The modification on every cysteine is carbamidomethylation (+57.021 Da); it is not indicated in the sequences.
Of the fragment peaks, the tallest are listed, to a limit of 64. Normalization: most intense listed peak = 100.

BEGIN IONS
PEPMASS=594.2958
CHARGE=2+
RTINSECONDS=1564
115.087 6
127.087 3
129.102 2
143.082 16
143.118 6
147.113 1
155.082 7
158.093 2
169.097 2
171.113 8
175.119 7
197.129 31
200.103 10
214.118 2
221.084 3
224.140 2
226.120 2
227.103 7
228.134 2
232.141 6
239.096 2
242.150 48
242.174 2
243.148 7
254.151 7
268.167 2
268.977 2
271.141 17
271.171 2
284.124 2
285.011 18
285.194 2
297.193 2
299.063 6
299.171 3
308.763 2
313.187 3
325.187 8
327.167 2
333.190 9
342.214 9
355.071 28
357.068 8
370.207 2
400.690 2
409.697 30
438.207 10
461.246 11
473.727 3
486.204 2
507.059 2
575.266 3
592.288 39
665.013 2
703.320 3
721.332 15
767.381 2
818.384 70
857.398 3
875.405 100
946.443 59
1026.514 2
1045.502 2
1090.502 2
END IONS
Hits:
1) AAVAGPEMQTGR - 99%
Calculated mass: 1186.5765 Da
Error: +0.5 ppm
Matched intensity: 75%
Bonds covered: 10 of 11
Protein's organism: Homo sapiens
Neutral mass: 1186.577 Da
Order not shown by the fragments: none
Annotation: a2 115.087; GP-CO internal 127.087; b2 143.082; AV-CO internal 143.118; GP internal 155.082; y1-NH3 158.093; AV internal 171.113; y1 175.119; b3-H2O 224.140; AGP internal 226.120; PE internal 227.103; VAG internal 228.134; y2 232.141; b3 242.150; GPE internal 284.124; a4 285.194; AVAG internal 299.171; b4 313.187; VAGP internal 325.187; y3 333.190; a5 342.214; b5 370.207; y7-H2O^2 400.690; y7^2 409.697; y8^2 438.207; y4 461.246; y9^2 473.727; PEMQ internal 486.204; y5-NH3 575.266; y5 592.288; y6-H2O 703.320; y6 721.332; y7 818.384; y8-H2O 857.398; y8 875.405; y9 946.443; y10 1045.502

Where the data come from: The analysed material came from Homo sapiens. Peptides were fragmented with HCD.